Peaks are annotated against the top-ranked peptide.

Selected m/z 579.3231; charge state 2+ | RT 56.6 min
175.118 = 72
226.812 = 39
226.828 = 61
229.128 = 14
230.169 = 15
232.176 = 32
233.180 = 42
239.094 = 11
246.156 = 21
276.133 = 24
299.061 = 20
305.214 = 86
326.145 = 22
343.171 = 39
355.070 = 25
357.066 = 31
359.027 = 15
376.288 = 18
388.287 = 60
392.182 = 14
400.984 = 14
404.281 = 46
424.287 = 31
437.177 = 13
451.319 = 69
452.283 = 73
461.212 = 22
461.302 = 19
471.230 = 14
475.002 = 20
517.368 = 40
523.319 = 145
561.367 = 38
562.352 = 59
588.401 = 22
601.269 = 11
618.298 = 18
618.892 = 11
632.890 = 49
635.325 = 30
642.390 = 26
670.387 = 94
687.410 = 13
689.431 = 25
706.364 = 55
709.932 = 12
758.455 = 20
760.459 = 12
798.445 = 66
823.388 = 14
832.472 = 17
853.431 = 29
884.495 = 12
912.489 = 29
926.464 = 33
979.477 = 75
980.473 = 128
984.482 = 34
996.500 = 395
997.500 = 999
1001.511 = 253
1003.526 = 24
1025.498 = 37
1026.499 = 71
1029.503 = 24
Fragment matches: y1 +R (175.12); y2 +A (246.16); y5 +FQN (635.33); y6 +A (706.36); b1 +[+304.2071]-F (452.28); b2 +A (523.32); b3 +F (670.39); b4 +Q (798.45); b5 +N (912.49); y2-NH3 (229.13); y3-NH3 (343.17); y4-NH3 (471.23); y5-NH3 (618.30); a1 (424.29); a3 (642.39); a5 (884.50); tag ion (305.21)
Top hit: [+304.2071]-FAFQNAR
Confidence: confident, 99%
Mods: a TMTpro tag on the N-terminus | Molecular formula: C47[13C]7H81N13[15N]2O13 | Explained intensity: 21% | Backbone bonds with an ion: 6 of 6 | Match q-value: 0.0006 | Stretches of unproven order: none

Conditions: The proteins were cleaved with trypsin. Which instrument? Orbitrap Fusion Lumos.